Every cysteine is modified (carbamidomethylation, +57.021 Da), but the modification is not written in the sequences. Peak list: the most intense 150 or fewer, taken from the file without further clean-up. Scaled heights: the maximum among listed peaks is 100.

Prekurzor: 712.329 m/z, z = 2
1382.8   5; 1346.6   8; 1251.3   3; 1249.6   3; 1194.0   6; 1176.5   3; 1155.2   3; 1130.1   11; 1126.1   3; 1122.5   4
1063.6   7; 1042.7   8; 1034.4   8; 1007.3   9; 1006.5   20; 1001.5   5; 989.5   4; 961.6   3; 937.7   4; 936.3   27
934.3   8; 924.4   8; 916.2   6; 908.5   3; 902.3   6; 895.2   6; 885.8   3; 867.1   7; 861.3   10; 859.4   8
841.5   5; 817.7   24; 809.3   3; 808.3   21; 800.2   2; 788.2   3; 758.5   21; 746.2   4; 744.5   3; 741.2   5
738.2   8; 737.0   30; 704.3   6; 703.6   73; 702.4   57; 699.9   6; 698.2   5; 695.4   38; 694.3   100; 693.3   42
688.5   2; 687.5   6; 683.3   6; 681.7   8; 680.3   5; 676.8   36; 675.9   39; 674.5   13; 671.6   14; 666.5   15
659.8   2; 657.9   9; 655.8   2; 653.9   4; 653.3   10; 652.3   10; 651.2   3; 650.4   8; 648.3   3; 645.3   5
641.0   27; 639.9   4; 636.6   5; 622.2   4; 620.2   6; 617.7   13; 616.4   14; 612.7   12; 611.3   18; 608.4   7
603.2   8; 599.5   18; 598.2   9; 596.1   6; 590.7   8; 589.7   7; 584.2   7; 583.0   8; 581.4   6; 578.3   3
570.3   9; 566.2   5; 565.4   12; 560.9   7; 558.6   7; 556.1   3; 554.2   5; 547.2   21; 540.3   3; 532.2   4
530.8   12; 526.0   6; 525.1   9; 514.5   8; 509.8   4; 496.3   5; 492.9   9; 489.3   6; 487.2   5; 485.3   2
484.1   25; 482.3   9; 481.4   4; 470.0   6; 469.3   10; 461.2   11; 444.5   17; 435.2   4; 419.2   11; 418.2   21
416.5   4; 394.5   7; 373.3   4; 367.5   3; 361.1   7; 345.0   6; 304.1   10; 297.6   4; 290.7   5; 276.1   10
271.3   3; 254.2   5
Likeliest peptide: LSTDAQAATM(+15.99)GGER, 99%
Modifications: oxidation on M10
Calculated mass: 1422.6409 Da
Explained intensity: 26%
Bonds covered: 10 of 13
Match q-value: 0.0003
Taxon: Ceratopteris richardii
Neutral mass: 1422.643 Da
Residues whose order the peaks leave open: L1-T3, D4-A5
Assigned peaks: 304.1 = y_2; 361.1 = y_3; 418.2 = y_4; 547.2 = y_5-H2O; 565.4 = y_5; 566.2 = y_5 13C; 598.2 = b_6-H2O; 616.4 = b_6; 648.3 = y_6-H2O; 666.5 = y_6; 703.6 = precursor-H2O^2; 737.0 = y_7; 738.2 = y_7 13C; 758.5 = b_8; 808.3 = y_8; 809.3 = y_8 13C; 841.5 = b_9-H2O; 859.4 = b_9; 936.3 = y_9; 1006.5 = b_10; 1007.3 = b_10 13C; 1063.6 = b_11; 1122.5 = y_11; 1249.6 = b_13

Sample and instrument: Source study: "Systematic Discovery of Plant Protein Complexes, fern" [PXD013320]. Sample from Ceratopteris richardii. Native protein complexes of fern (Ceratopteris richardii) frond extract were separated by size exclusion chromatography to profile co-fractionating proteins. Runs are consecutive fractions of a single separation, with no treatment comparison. Conditions of this sample: run type: fraction series; material: frond extract; extract: native extract, size exclusion chromatography. Proteins were cut into peptides with trypsin. Spectra from Orbitrap Fusion. MS2 resolution: low (0.5 m/z tolerance).